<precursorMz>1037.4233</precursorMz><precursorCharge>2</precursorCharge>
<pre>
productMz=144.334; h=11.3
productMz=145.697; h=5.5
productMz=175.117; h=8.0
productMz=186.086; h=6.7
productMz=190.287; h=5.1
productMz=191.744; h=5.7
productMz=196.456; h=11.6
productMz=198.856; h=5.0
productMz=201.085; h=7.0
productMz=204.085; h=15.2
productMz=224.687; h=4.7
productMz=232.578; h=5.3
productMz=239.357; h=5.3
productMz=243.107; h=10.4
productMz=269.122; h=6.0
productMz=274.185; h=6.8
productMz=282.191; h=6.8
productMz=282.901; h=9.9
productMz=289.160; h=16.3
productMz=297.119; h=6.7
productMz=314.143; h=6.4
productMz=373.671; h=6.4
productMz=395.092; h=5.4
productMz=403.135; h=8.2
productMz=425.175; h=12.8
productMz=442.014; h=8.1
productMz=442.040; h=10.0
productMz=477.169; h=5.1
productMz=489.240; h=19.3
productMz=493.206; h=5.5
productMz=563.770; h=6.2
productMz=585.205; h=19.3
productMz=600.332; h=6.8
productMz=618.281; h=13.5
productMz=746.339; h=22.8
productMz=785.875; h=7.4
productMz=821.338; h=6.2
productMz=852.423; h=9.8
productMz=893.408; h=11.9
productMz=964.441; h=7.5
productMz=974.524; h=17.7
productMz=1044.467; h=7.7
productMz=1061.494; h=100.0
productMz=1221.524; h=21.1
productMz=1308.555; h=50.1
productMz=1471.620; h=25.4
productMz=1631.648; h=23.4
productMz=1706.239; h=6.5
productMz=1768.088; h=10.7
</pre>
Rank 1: EAGGQC(cam)YSC(cam)PAFQEAENR, 0.99
Mods: carbamidomethylation on C6 and carbamidomethylation on C9
Molecular formula: C84H124N26O32S2
Monoisotopic mass: 2072.8316 Da
Error: +0.2 ppm
From protein: Uncharacterized LOC115588455 (LOC115588455, A0A671TVD5)
Organism: Sparus aurata
Observed mass: 2072.832 Da
Stretches of unproven order: E1-A2, G3-Q5, A15-E16
Fragment matches: 175.12: y1, 186.09: int GQ, 201.09: b2, 243.11: int GGQ, 289.16: y2, 297.12: b4-H2O, 314.14: int AGGQ, 403.14: int GGQC(cam), 425.18: b5-H2O, 489.24: y4, 585.21: b6-H2O, 618.28: y5, 746.34: y6, 893.41: y7, 964.44: y8, 1044.47: y9-NH3, 1061.49: y9, 1221.52: y10, 1308.56: y11, 1471.62: y12, 1631.65: y13

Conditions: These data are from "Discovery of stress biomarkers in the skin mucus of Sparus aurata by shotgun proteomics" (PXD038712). Material from Sparus aurata was analysed. The sample: material: skin mucus; treatment: hypoxia. Digestion: trypsin. The experiment used Q Exactive as its mass spectrometer.